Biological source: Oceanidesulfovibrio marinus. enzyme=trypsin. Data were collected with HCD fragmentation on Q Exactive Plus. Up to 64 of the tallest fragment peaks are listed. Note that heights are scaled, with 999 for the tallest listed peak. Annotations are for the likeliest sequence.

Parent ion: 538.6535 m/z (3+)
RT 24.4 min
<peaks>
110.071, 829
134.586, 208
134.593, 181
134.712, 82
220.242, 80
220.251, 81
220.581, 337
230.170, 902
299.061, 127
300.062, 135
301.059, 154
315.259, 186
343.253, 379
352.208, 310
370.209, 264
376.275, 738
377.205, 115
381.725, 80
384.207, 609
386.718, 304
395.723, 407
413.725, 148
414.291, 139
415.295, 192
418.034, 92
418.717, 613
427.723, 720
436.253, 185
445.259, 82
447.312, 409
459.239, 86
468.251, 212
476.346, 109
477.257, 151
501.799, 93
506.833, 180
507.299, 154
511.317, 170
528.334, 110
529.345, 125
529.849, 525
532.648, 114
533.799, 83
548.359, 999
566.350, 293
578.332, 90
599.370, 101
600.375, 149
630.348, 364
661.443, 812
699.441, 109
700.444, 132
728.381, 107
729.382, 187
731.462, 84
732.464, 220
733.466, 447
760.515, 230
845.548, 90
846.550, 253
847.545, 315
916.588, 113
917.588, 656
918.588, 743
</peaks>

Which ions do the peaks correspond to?
y1 376.28 | y2 447.31 | y3 548.36 | y4 661.44 | y5 760.52 | y6 847.55 | b1 377.21 | b4 630.35 | b5++ 384.21 | b6++ 427.72 | b7++ 477.26 | b8++ 533.80 | b4-CH4SO 566.35 | b6-H2O++ 418.72 | b7-H2O++ 468.25 | precursor-H2O+++ 532.65 | imm. H 110.07 | intact tag 230.17

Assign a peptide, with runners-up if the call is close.
[+229.1629]-M[+15.9949]PGVHSVLTAK[+229.1629] (prob. 0.99)

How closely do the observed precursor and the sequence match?
m/z calculated: 538.6532. Resulting error: +0.6 ppm.

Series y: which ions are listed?
y1, y2, y3, y4, y5 and y6.